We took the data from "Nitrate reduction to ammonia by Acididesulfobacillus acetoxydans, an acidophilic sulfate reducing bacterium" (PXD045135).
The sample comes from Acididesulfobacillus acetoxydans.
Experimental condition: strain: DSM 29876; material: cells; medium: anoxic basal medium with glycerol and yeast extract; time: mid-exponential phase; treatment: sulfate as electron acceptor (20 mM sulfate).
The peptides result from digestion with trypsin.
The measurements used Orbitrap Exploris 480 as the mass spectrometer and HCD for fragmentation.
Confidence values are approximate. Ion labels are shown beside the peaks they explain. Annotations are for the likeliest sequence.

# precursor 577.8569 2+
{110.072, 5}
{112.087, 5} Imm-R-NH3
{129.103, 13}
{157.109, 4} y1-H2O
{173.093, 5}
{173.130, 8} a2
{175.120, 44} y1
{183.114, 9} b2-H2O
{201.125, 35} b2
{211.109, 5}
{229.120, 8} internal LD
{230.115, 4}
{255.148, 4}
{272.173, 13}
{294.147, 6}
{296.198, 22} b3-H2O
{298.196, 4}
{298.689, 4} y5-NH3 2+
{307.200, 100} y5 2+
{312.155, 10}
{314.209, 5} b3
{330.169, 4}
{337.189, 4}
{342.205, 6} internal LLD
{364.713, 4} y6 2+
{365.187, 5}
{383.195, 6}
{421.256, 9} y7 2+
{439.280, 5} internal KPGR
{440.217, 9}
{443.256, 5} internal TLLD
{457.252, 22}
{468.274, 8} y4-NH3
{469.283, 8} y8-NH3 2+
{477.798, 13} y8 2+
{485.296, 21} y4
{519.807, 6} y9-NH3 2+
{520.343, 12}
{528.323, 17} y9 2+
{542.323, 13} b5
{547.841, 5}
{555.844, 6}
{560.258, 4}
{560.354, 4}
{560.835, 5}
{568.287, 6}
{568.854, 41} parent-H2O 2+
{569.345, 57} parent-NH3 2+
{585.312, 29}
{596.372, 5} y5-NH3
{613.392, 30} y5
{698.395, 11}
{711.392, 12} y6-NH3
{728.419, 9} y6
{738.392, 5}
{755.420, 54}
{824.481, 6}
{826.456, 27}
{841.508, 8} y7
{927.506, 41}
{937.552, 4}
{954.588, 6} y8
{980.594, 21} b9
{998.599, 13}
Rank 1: VTLLDKPGRR (confident)
Modifications: none | Elemental formula: C50H91N17O14 | Error: +5.3 ppm | Intensity explained: 61% | Cleavages seen: 7 of 9 | From protein: Hypoxanthine phosphoribosyltransferase (DEACI_1625, A0A8S0WFE5) | Organism: Acididesulfobacillus acetoxydans